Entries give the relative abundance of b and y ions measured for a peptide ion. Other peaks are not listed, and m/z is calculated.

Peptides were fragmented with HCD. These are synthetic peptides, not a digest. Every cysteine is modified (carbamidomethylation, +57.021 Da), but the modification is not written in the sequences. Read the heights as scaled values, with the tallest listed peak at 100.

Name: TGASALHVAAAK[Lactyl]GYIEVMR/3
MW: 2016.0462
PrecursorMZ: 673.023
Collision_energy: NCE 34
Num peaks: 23
159.076 29 b2
175.119 52 y1
230.114 8 b3
306.159 9 y2
319.666 3 b7++
405.228 18 y3
534.270 33 y4
638.326 13 b7
647.354 40 y5
737.394 21 b8
808.431 19 b9
810.418 19 y6
867.439 100 y7
879.468 24 b10
894.477 5 y16++
950.505 22 b11
1067.555 18 y8
1138.593 14 y9
1150.621 6 b12
1207.643 9 b13
1209.630 12 y10
1280.667 16 y11
1379.735 7 y12

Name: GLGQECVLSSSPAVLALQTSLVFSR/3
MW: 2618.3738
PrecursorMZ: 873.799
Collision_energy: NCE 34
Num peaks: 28
171.113 8 b2
175.119 23 y1
228.134 3 b3
262.151 17 y2
356.193 7 b4
409.219 45 y3
485.235 5 b5
508.288 31 y4
621.372 27 y5
645.266 5 b6
708.404 51 y6
744.334 14 b7
809.452 93 y7
857.419 24 b8
937.510 100 y8
938.531 51 y18++
944.451 12 b9
1031.483 6 b10
1050.594 88 y9
1118.515 22 b11
1121.631 70 y10
1234.715 36 y11
1286.604 33 b13
1333.784 5 y12
1385.673 16 b14
1404.821 2 y13
1501.874 4 y14
1569.794 2 b16

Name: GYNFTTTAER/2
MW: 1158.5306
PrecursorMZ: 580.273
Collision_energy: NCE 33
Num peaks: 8
175.119 46 y1
221.092 96 b2
304.162 9 y2
375.199 26 y3
476.246 54 y4
577.294 100 y5
678.342 4 y6
825.410 2 y7

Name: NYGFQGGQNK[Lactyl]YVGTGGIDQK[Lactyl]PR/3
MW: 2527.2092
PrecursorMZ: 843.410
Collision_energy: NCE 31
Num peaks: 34
175.119 40 y1
272.172 77 y2
278.114 40 b2
300.677 2 y4++
335.135 34 b3
414.732 4 y6++
471.754 5 y8++
472.288 18 y3
482.203 8 b4
522.278 4 y9++
550.788 5 y10++
583.765 15 b10++
600.346 84 y4
610.262 12 b5
665.297 8 b11++
667.283 4 b6
714.831 3 b12++
715.373 55 y5
724.305 2 b7
743.341 7 b13++
828.457 18 y6
852.363 8 b8
885.479 46 y7
942.500 47 y8
966.406 13 b9
1043.548 24 y9
1100.569 100 y10
1129.030 7 b20++
1166.522 31 b10
1199.638 47 y11
1207.590 1 y21++
1329.586 6 b11
1362.701 6 y12
1428.654 3 b12

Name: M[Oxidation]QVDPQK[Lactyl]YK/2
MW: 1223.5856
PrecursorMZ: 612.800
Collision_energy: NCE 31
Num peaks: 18
147.113 22 y1
276.101 46 b2
310.176 20 y2
368.205 11 y5++
375.170 20 b3
425.719 2 y6++
458.216 4 b7++
475.253 2 y7++
490.197 12 b4
510.292 11 y3
539.282 1 y8++
638.351 3 y4
735.404 100 y5
850.430 33 y6
915.424 8 b7
949.499 30 y7
1077.557 3 y8
1078.487 2 b8

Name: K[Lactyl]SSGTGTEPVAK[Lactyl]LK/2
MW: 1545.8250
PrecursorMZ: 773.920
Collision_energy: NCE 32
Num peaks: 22
147.113 34 y1
260.197 23 y2
288.155 65 b2
375.187 26 b3
428.761 2 y7++
432.209 18 b4
459.214 3 b9++
460.313 20 y3
531.350 38 y4
533.257 7 b5
544.267 9 b11++
590.278 1 b6
630.346 1 y12++
727.471 100 y6
820.368 6 b8
856.514 12 y7
957.562 14 y8
1014.583 41 y9
1115.631 29 y10
1172.652 30 y11
1259.684 83 y12
1346.716 21 y13

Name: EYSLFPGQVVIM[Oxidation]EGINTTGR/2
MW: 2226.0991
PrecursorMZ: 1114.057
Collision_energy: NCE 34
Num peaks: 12
175.119 100 y1
232.140 28 y2
293.113 31 b2
380.145 61 b3
434.236 19 y4
493.229 17 b4
718.384 59 y7
994.462 37 y9
1107.546 32 y10
1206.615 39 y11
1490.763 22 y14
1587.816 71 y15

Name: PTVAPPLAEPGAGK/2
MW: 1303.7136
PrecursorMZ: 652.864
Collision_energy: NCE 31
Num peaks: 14
147.113 13 y1
199.108 17 b2
204.134 5 y2
298.176 40 b3
315.166 6 y7++
369.213 13 b4
429.246 31 y5
468.761 35 y10++
558.288 1 y6
629.325 10 y7
742.409 6 y8
839.462 12 y9
936.515 100 y10
1007.552 22 y11